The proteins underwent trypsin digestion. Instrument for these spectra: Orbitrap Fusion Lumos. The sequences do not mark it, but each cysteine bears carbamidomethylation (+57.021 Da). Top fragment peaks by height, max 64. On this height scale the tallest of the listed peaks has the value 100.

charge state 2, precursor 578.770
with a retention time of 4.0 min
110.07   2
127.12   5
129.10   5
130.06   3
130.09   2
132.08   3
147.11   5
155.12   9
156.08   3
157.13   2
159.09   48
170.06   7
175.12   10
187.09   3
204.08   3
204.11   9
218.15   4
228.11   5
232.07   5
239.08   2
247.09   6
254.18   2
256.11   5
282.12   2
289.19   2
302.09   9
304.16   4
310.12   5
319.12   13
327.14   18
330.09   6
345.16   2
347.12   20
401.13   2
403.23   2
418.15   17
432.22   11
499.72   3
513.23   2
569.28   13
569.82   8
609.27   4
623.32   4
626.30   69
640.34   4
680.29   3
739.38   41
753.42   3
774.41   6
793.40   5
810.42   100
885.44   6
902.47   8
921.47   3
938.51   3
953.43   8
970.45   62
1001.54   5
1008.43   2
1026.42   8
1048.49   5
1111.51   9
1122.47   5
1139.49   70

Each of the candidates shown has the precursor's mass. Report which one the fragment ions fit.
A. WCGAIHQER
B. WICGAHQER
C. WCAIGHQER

Answer C: WCAIGHQER.

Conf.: 0.99
Assignments: 175.12 (y1) | 304.16 (y2) | 432.22 (y3) | 569.28 (y4) | 626.30 (y5) | 739.38 (y6) | 810.42 (y7) | 970.45 (y8) | 347.12 (b2) | 418.15 (b3) | 609.27 (y5-NH3) | 793.40 (y7-NH3) | 953.43 (y8-NH3) | 513.23 (b4-H2O) | 319.12 (a2) | 204.08 (int CA-CO) | 232.07 (int CA) | 345.16 (int CAI) | 110.07 (imm. H) | 159.09 (imm. W)